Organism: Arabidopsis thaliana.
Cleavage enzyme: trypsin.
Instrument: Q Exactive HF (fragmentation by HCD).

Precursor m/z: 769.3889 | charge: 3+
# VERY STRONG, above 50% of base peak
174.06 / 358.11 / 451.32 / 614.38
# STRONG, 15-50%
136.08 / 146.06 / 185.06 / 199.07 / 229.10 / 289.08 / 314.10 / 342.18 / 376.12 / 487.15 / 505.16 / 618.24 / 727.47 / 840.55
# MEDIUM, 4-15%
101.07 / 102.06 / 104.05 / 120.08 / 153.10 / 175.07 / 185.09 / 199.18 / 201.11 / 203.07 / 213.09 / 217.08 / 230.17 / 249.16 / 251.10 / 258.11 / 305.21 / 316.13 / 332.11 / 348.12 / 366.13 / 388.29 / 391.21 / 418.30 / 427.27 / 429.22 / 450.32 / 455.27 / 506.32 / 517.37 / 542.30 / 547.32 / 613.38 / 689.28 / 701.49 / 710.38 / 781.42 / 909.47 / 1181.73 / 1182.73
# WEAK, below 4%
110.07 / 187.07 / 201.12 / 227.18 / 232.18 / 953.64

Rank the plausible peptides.
* [+42.0106]-MDSEIAADYSPMLIIYK[+304.2071]: 99%

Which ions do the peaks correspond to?
614.38: y2+
451.32: y1+
358.11: b3-H2O+
174.06: b1+
487.15: b4-H2O+
727.47: y3+
136.08: Y immonium
289.08: b2+
505.16: b4+
342.18: internal PML
199.07: internal SE-H2O
229.10: internal PM
840.55: y4+
314.10: internal DSE-H2O
146.06: a1+
376.12: b3+
185.06: internal DS-H2O
618.24: b5+
104.05: M immonium
305.21: tag ion
201.11: internal PM-CO
217.08: internal SE
332.11: internal DSE
348.12: a3+
102.06: E immonium
258.11: internal AAD
455.27: internal PMLI
175.07: internal DS-CO
429.22: internal SPML
689.28: b6+
199.18: internal LI-CO
251.10: internal YS
203.07: internal DS
316.13: internal SPM
185.09: internal SP
1182.73: y7+ isotope
366.13: internal DYS
1181.73: y7+
953.64: y5+
227.18: internal LI
187.07: internal AD
Likely co-fragmented peptide: [+304.2071]-GNAYAQIAIGTDDVYK[+304.2071] (3+, m/z 769.75): b3+ 547.32, b4+ 710.38, b5+ 781.42, b6+ 909.47